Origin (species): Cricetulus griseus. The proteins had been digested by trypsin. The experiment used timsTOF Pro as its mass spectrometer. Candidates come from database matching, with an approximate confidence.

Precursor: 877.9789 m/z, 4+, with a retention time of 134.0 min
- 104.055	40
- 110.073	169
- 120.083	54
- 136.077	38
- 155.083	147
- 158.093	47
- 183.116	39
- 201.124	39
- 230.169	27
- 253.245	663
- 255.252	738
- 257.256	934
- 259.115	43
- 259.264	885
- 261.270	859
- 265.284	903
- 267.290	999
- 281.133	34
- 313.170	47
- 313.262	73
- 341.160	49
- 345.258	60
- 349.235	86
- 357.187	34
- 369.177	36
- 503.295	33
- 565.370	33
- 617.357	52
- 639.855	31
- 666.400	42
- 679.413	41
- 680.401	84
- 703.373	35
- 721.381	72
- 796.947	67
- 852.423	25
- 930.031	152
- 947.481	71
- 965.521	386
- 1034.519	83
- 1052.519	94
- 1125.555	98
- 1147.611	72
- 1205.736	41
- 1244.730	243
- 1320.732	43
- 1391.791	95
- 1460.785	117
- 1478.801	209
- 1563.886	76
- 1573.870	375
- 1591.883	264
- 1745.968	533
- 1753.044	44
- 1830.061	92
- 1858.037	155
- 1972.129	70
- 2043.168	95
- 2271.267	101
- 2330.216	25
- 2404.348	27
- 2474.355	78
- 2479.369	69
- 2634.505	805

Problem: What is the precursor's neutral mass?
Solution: 3507.886 Da, calculated as (m/z − 1.00728) × 4.

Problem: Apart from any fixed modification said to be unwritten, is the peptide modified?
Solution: Yes, namely a TMTpro tag on the N-terminus, carbamidomethylation on C22 and a TMTpro tag on K28.

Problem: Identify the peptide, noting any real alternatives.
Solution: [+304.2071]-QVASHVGLHSASIPGILALDLC[+57.0215]PSDTNK[+304.2071]
Est. probability: 0.99

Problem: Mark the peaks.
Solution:
110.073	imm H
565.370	y2
617.357	b9++
666.400	y3
930.031	b16++
965.521	y6
1125.555	y7
1320.732	b10
1391.791	b11
1460.785	b12-H2O
1478.801	b12
1563.886	a13
1573.870	b13-H2O
1591.883	b13
1745.968	b15
1972.129	b17
2043.168	b18
2271.267	b20

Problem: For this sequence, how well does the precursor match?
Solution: Expected m/z 877.9824; deviation -4.0 ppm.

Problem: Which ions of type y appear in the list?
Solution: y2, y3, y6 and y7.